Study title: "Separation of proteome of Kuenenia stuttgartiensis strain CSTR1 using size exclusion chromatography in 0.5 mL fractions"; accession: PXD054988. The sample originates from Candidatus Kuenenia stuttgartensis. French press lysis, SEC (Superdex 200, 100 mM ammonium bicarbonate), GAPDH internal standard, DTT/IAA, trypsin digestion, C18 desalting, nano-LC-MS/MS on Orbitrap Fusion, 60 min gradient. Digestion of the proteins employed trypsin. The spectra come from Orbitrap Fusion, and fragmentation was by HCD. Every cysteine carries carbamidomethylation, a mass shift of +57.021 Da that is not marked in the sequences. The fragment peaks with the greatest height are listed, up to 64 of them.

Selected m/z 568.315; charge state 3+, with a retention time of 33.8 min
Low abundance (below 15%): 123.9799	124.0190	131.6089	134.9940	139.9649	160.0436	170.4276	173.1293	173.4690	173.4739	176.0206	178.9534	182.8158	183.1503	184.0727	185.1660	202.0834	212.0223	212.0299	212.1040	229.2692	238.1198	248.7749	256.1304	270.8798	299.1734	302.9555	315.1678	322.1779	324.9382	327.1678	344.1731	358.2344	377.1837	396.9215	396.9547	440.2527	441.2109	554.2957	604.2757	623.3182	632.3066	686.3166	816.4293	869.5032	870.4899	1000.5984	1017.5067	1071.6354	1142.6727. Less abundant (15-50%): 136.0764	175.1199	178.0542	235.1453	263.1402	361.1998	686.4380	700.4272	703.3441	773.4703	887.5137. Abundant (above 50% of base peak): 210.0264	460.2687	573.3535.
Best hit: YVNPSAAINSLLVWR [confident]
Mods: none
Chemical formula: C79H123N21O21
Calculated monoisotopic mass: 1701.9202 Da
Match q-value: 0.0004
Measured neutral mass: 1701.923 Da
Order not shown by the fragments: Y1-V2, P4-S5
Fragment annotation:
m/z 136.0764: imm(Y)
m/z 175.1199: y1+
m/z 184.0727: NS-H2O internal
m/z 202.0834: NS internal
m/z 212.1040: NP internal
m/z 235.1453: a2+
m/z 238.1198: PSA-H2O internal
m/z 256.1304: PSA internal
m/z 263.1402: b2+
m/z 299.1734: AIN internal
m/z 315.1678: INS internal
m/z 327.1678: PSAA internal
m/z 344.1731: y2-NH3+
m/z 361.1998: y2+
m/z 377.1837: b3+
m/z 440.2527: PSAAI internal
m/z 460.2687: y3+
m/z 554.2957: PSAAIN internal
m/z 573.3535: y4+
m/z 632.3066: b6+
m/z 686.3166: b7-NH3+
m/z 686.4380: y5+
m/z 703.3441: b7+
m/z 773.4703: y6+
m/z 816.4293: b8+
m/z 869.5032: y7-H2O+
m/z 870.4899: y7-NH3+
m/z 887.5137: y7+
m/z 1000.5984: y8+
m/z 1017.5067: b10+
m/z 1071.6354: y9+
m/z 1142.6727: y10+